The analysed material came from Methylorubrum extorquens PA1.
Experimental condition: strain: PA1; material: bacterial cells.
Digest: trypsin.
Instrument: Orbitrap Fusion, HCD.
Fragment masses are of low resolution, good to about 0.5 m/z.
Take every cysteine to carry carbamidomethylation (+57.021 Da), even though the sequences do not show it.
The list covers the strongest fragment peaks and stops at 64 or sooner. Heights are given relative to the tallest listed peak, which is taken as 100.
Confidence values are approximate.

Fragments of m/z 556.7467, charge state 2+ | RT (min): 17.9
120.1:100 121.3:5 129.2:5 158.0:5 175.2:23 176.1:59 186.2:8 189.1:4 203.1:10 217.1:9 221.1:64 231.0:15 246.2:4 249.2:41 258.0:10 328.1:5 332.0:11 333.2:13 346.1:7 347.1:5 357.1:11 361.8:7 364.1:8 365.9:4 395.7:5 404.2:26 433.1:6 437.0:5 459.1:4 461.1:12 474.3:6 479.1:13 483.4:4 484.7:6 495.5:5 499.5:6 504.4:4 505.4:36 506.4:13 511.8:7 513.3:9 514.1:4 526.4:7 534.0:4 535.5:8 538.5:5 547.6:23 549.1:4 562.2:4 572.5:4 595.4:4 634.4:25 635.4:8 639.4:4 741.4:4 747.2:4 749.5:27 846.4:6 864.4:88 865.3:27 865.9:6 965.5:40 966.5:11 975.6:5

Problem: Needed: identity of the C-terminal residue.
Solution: Arginine (R).

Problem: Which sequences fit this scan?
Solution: FTDDETASAR, probability 99%

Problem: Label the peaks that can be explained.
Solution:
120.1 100 ?
121.3 5 ?
129.2 5 ?
158.0 5 y_1-NH3
175.2 23 y_1
176.1 59 ?
186.2 8 ?
189.1 4 ?
203.1 10 ?
217.1 9 ?
221.1 64 a_2
231.0 15 b_2-H2O
246.2 4 y_2
249.2 41 b_2
258.0 10 ?
328.1 5 ?
332.0 11 ?
333.2 13 y_3
346.1 7 b_3-H2O
347.1 5 ?
357.1 11 ?
361.8 7 ?
364.1 8 b_3
365.9 4 ?
395.7 5 ?
404.2 26 y_4
433.1 6 ?
437.0 5 ?
459.1 4 ?
461.1 12 b_4-H2O
474.3 6 ?
479.1 13 b_4
483.4 4 y_9++
484.7 6 ?
495.5 5 ?
499.5 6 ?
504.4 4 ?
505.4 36 y_5
506.4 13 y_5 isotope
511.8 7 ?
513.3 9 ?
514.1 4 ?
526.4 7 ?
534.0 4 ?
535.5 8 ?
538.5 5 ?
547.6 23 precursor-H2O++
549.1 4 ?
562.2 4 ?
572.5 4 ?
595.4 4 ?
634.4 25 y_6
635.4 8 y_6 isotope
639.4 4 ?
741.4 4 ?
747.2 4 ?
749.5 27 y_7
846.4 6 y_8-H2O
864.4 88 y_8
865.3 27 y_8 isotope
865.9 6 ?
965.5 40 y_9
966.5 11 y_9 isotope
975.6 5 ?

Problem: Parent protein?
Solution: Cupin domain-containing protein (KEC54_03170, A0AAX3WGC6), residues 34 to 43 (other genes whose proteins hold it: 2).

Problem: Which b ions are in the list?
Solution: b2, b3 and b4.